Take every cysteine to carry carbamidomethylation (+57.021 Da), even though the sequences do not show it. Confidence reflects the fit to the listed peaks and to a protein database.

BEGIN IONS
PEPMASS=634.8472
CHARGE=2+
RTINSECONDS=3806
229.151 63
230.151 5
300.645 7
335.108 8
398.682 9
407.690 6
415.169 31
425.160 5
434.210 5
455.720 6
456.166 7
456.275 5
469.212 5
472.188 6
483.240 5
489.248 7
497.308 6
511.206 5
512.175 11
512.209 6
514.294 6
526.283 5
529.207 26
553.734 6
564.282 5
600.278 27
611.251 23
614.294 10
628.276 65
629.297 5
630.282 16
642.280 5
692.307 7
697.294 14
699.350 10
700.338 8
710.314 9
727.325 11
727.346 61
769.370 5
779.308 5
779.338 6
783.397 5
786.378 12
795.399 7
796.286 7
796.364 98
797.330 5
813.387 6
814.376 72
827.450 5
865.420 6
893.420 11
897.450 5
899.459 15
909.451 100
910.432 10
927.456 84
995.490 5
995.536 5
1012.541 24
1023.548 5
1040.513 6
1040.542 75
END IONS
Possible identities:
  NHYGGVVSLIPL, 0.50
  NHYGGVVSLIPI, 0.50
Mass alone cannot separate the I and L versions.
Neutral mass: 1267.680 Da
Assigned peaks (best match): 909.451 is b9-H2O; 796.364 is b8-H2O; 927.456 is b9; 1040.542 is b10; 814.376 is b8; 628.276 is b6; 229.151 is y2; 727.346 is b7; 415.169 is b3; 600.278 is a6; 529.207 is b5; 1012.541 is a10; 611.251 is b6-NH3; 899.459 is a9; 786.378 is a8; 512.175 is b5-NH3; 910.432 is b9-NH3; 699.350 is a7; 398.682 is b8-H2O++; 710.314 is b7-NH3; 455.720 is b9-NH3++; 407.690 is b8++; 472.188 is b4; 511.206 is b5-H2O

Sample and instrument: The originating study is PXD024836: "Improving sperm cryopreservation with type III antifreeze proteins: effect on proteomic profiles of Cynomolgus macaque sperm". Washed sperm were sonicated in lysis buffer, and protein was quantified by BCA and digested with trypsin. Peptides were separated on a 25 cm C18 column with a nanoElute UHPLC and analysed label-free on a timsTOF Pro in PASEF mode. Sample conditions: organism: Macaca fascicularis; material: sperm. For digestion, trypsin was used. What were the spectra measured on? timsTOF Pro.